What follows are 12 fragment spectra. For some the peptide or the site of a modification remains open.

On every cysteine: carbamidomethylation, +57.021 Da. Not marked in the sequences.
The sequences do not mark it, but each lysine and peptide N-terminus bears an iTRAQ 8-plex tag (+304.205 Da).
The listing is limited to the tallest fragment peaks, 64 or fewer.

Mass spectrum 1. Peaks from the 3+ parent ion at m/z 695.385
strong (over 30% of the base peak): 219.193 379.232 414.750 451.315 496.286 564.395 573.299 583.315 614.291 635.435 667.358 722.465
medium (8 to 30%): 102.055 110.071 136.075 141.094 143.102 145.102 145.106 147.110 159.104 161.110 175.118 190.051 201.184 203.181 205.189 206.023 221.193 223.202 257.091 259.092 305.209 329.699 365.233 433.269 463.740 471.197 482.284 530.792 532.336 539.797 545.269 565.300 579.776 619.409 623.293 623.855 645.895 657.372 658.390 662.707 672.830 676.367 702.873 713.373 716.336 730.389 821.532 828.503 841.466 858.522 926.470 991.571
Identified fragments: 136.075 imm. Y | 305.209 whole tag | 329.699 b4-H3PO4++ | 379.232 b5-H3PO4++ | 414.750 b6-H3PO4++ | 451.315 y1 | 463.740 b6++ | 496.286 b7-H3PO4++ | 539.797 b8-H3PO4++ | 545.269 b7++ | 564.395 y2 | 579.776 b8-H2O++ | 583.315 b9-H3PO4++ | 623.293 b9-H2O++ | 635.435 y3 | 658.390 b4-H3PO4 | 672.830 b10-H2O++ | 676.367 b11-H3PO4++ | 722.465 y4 | 821.532 y5 | 926.470 b6
Plausible peptides:
- RAGS[+79.9663]VAYSSVSAIK, 99%
Molecular formula: C74[13C]14H151N24[15N]2O29P; Matched intensity: 44%; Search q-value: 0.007

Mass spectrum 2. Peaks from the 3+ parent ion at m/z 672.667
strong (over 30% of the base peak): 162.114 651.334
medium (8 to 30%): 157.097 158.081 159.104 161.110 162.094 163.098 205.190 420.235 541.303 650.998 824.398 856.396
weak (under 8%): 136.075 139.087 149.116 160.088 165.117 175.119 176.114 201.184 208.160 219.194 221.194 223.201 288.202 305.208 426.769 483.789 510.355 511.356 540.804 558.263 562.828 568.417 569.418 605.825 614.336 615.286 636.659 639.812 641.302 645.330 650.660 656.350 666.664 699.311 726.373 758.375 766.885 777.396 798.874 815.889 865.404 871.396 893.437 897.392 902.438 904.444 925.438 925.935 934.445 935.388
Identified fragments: 136.075 imm. Y | 175.119 y1 | 305.208 whole tag | 420.235 b1 | 426.769 b2++ | 483.789 b3++ | 541.303 b4++ | 558.263 y4 | 605.825 b5++ | 641.302 y5-CH4SO | 651.334 parent-CH4SO+++ | 656.350 b6++ | 666.664 parent-H2O+++ | 758.375 b8++ | 798.874 y10++ | 935.388 y7
Plausible peptides:
- DKNDETM[+15.9949]GYYR, 90%
Molecular formula: C72[13C]14H134N22[15N]2O29S; Matched intensity: 36%; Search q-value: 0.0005

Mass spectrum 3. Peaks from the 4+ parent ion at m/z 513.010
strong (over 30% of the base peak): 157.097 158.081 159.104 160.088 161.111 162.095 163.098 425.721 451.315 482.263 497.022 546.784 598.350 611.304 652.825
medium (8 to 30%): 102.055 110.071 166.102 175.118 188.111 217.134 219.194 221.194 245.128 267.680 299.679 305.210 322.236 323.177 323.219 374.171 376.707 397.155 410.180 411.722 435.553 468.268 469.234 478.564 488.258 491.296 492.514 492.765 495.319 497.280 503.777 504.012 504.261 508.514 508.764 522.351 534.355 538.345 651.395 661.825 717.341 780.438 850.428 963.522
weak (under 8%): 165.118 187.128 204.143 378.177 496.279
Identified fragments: 102.055 imm. E | 110.071 imm. H | 267.680 y2-CH4SO++ | 299.679 y2++ | 305.210 whole tag | 425.721 b5++ | 451.315 y1 | 482.263 b6++ | 508.514 parent-H2O++++ | 508.764 parent-NH3++++ | 534.355 y2-CH4SO | 546.784 b7++ | 598.350 y2 | 611.304 b8++ | 652.825 b9-H2O++ | 661.825 b9++ | 717.341 b10-H2O++ | 850.428 b5 | 963.522 b6
Plausible peptides:
- THGSYIEETEM[+15.9949]K, 90%
Molecular formula: C74[13C]14H141N21[15N]2O30S; Matched intensity: 34%; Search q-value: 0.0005

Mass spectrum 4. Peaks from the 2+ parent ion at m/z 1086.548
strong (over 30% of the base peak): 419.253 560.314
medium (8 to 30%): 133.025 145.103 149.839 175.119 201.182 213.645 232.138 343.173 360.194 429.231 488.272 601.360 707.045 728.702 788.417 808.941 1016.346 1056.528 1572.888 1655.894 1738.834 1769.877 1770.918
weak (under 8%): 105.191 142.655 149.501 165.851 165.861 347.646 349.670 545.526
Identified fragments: 175.119 y1 | 232.138 y2 | 343.173 y3-NH3 | 360.194 y3 | 419.253 b1 | 429.231 internal ESVL | 488.272 b2-H3PO4 | 560.314 y5 | 601.360 b3-H3PO4 | 788.417 y7
Plausible peptides:
- NS[+79.9663]LQEESVLIDTVQGR, 90%
- NSLQEES[+79.9663]VLIDTVQGR, 5%
Molecular formula: C81[13C]7H151N25[15N]O35P; Matched intensity: 55%; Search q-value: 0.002

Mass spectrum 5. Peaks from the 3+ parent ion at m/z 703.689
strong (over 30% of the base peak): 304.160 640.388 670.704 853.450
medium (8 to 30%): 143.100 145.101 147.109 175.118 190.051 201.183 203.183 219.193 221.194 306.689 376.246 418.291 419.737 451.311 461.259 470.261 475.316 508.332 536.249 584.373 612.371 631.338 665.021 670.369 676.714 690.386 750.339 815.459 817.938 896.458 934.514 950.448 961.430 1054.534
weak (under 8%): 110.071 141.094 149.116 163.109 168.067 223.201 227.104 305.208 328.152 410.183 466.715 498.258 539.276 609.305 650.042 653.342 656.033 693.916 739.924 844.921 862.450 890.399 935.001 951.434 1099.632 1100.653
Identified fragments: 110.071 imm. H | 305.208 whole tag | 306.689 b3++ | 418.291 b1 | 419.737 b5++ | 451.311 y1 | 461.259 b6-H2O++ | 470.261 b6++ | 475.316 b2 | 508.332 y2 | 584.373 a3 | 612.371 b3 | 815.459 y5
Plausible peptides:
- LGHPETS[+79.9663]STGSYGK, 25%
- LGHPETSS[+79.9663]TGSYGK, 25%
- LGHPETSSTGSY[+79.9663]GK, 20%
- LGHPETSST[+79.9663]GSYGK, 15%

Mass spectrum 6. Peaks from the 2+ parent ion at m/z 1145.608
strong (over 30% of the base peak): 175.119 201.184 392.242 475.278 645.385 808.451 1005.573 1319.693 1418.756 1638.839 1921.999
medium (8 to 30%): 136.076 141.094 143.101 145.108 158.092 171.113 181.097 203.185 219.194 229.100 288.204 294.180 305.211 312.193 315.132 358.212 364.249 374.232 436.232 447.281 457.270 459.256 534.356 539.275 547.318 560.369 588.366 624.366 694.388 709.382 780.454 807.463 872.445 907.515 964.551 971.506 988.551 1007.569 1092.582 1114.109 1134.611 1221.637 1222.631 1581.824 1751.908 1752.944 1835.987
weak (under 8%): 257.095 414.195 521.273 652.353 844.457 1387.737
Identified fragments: 136.076 imm. Y | 158.092 y1-NH3 | 171.113 internal IG | 175.119 y1 | 288.204 y2 | 294.180 internal PTL-H2O | 305.211 whole tag | 312.193 internal PTL | 358.212 y3-NH3 | 364.249 a1 | 392.242 b1 | 414.195 internal VGQE | 459.256 y4-NH3 | 475.278 b2-CH4SO | 521.273 b2-H2O | 539.275 b2 | 547.318 y5 | 588.366 b3-CH4SO | 624.366 a3 | 645.385 b4-CH4SO | 652.353 b3 | 694.388 y6 | 709.382 b4 | 807.463 y7 | 808.451 b5-CH4SO | 872.445 b5 | 907.515 b6-CH4SO | 971.506 b6 | 988.551 y9-NH3 | 1005.573 y9 | 1134.611 y10 | 1221.637 b9-CH4SO | 1222.631 b9-CH4SO M+1 | 1319.693 y12 | 1418.756 y13 | 1581.824 y14 | 1638.839 y15 | 1751.908 y16
Plausible peptides:
- SM[+15.9949]IGYVGQEPTLFATSIR, 99%
Molecular formula: C95[13C]7H164N25[15N]O31S; Matched intensity: 69%; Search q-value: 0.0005

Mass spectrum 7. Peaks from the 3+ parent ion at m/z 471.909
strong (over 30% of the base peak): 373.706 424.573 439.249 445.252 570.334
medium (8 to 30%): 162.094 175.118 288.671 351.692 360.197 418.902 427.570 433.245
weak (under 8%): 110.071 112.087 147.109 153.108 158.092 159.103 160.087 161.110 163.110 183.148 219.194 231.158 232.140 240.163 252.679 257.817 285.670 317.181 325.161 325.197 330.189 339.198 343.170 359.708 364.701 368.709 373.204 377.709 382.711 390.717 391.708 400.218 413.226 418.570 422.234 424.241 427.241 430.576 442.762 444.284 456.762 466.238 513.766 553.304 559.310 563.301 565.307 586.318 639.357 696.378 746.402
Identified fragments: 112.087 imm. R-NH3 | 158.092 y1-NH3 | 175.118 y1 | 231.158 b1++ | 232.140 y2 | 285.670 y5++ | 288.671 b2++ | 330.189 b3-H2O++ | 339.198 b3++ | 343.170 y3-NH3 | 360.197 y3 | 373.706 b4-H3PO4++ | 422.234 b5-H3PO4++ | 439.249 parent-H3PO4+++ | 466.238 parent-NH3+++ | 553.304 y5-NH3 | 559.310 b2-NH3 | 570.334 y5 | 639.357 y6-H3PO4 | 746.402 b4-H3PO4
Plausible peptides:
- RDTS[+79.9663]PIQGR, 98%
Molecular formula: C48[13C]7H97N19[15N]O21P; Matched intensity: 38%

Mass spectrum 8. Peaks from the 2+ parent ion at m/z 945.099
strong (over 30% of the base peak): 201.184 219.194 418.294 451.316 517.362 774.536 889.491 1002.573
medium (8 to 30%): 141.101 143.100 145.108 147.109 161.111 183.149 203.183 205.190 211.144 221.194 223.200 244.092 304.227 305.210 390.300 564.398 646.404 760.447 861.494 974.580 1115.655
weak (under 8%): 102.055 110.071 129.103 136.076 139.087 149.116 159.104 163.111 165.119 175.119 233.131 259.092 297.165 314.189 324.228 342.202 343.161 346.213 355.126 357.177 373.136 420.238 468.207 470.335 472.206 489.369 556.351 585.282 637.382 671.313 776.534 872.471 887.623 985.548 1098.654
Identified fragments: 102.055 imm. E | 183.149 internal LP-CO | 211.144 internal LP | 244.092 internal EN | 305.210 whole tag | 324.228 internal LLP | 343.161 internal VEN | 355.126 internal ENE-H2O | 357.177 internal NEL | 373.136 internal ENE | 390.300 a1 | 418.294 b1 | 451.316 y1 | 489.369 a2 | 517.362 b2 | 564.398 y2 | 646.404 b3 | 760.447 b4 | 774.536 y4 | 861.494 a5 | 887.623 y5 | 889.491 b5 | 974.580 a6 | 985.548 b6-NH3 | 1002.573 b6 | 1115.655 b7
Plausible peptides:
- LVENELLPLLK, 99%
Molecular formula: C74[13C]14H153N19[15N]2O23; Matched intensity: 63%; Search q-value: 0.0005

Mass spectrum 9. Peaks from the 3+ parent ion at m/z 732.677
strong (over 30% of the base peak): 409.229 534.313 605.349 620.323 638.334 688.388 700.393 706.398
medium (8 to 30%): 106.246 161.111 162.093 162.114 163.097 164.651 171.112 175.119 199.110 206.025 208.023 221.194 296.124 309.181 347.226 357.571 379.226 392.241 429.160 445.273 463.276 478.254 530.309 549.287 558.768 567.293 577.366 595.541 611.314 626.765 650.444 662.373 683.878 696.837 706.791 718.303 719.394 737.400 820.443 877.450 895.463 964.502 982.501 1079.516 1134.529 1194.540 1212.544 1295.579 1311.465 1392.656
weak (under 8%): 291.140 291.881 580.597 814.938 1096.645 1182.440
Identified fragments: 171.112 internal VA | 175.119 y1 | 392.241 b1 | 409.229 y3 | 429.160 internal PTDD | 445.273 b2-H2O | 463.276 b2 | 478.254 y4-H3PO4 | 534.313 b3 | 549.287 y5-H3PO4 | 605.349 b4 | 620.323 y6-H3PO4 | 688.388 b5-H2O | 696.837 y14-H3PO4++ | 706.398 b5 | 718.303 y6 | 719.394 y7-H3PO4 | 820.443 y8-H3PO4 | 877.450 y9-H3PO4 | 964.502 y10-H3PO4 | 1079.516 y11-H3PO4 | 1134.529 b9 | 1194.540 y12-H3PO4 | 1295.579 y13-H3PO4 | 1392.656 y14-H3PO4
Plausible peptides:
- SAAATPTDDSGTVAAS[+79.9663]PHR, 95%
Molecular formula: C80[13C]7H143N27[15N]O36P; Matched intensity: 61%

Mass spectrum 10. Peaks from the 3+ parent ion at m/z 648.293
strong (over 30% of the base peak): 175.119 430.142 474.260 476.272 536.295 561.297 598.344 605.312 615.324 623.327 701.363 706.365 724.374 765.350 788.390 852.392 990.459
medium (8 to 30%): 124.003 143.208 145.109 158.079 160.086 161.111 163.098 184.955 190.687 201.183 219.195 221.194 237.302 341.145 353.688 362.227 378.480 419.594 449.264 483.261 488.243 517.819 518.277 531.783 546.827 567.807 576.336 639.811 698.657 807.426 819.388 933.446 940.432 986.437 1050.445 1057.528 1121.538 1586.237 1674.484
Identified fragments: 175.119 y1 | 449.264 b2 | 474.260 y4 | 536.295 b3 | 561.297 y5 | 605.312 b4-H2O | 623.327 b4 | 706.365 b5-H2O | 724.374 b5 | 765.350 y7 | 788.390 y8-CH4SO | 852.392 y8
Plausible peptides:
- SGSSTVS[+79.9663]TSGM[+15.9949]SGLER, 90%
- SGSSTVST[+79.9663]SGM[+15.9949]SGLER, 5%
Molecular formula: C66[13C]7H128N22[15N]O34PS; Matched intensity: 38%; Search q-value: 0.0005

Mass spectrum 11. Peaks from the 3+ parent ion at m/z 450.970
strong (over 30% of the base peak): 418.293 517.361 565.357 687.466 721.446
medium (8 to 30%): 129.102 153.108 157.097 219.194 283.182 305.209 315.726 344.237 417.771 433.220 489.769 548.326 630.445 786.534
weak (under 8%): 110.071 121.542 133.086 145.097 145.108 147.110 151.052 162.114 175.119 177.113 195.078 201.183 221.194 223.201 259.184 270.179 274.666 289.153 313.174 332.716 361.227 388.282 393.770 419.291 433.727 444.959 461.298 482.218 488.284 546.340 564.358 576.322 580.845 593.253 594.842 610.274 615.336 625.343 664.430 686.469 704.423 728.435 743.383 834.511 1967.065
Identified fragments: 129.102 internal GV-CO | 157.097 internal GV | 270.179 internal VLG | 274.666 y2-NH3++ | 283.182 y2++ | 305.209 whole tag | 332.716 y3++ | 361.227 y4++ | 417.771 y5++ | 418.293 b1 | 444.959 parent-H2O+++ | 517.361 b2 | 548.326 y2-NH3 | 565.357 y2 | 630.445 b3 | 664.430 y3 | 687.466 b4 | 704.423 y4-NH3 | 721.446 y4 | 786.534 b5
Plausible peptides:
- LVLGVNK, 98%
Molecular formula: C48[13C]14H111N15[15N]2O15; Matched intensity: 65%; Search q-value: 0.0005

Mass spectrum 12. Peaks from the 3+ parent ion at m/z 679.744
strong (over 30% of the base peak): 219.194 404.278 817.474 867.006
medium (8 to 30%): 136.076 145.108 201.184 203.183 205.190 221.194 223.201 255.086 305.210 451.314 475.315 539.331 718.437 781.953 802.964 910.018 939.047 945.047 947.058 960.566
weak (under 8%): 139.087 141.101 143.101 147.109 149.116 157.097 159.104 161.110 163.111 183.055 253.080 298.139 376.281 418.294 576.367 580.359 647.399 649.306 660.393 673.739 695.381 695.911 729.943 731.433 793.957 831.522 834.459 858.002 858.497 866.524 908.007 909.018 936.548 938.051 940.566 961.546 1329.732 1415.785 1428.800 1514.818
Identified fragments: 305.210 whole tag | 376.281 a1 | 404.278 b1 | 451.314 y1 | 475.315 b2 | 539.331 y6++ | 576.367 b3 | 580.359 y2 | 647.399 b4 | 660.393 y8++ | 673.739 parent-H2O+++ | 695.381 y3 | 695.911 y9++ | 718.437 b5 | 731.433 y10++ | 781.953 y11++ | 793.957 b12++ | 817.474 y12++ | 831.522 b6 | 834.459 y4-NH3 | 960.566 b7
Plausible peptides:
- VATAALEILRDEK, 99%
Molecular formula: C76[13C]14H157N23[15N]2O27; Matched intensity: 35%; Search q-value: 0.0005

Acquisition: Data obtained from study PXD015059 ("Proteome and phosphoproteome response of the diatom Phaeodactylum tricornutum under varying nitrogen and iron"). The sample is from Phaeodactylum tricornutum. Protein digestion was performed with trypsin. Recorded on LTQ Orbitrap Velos.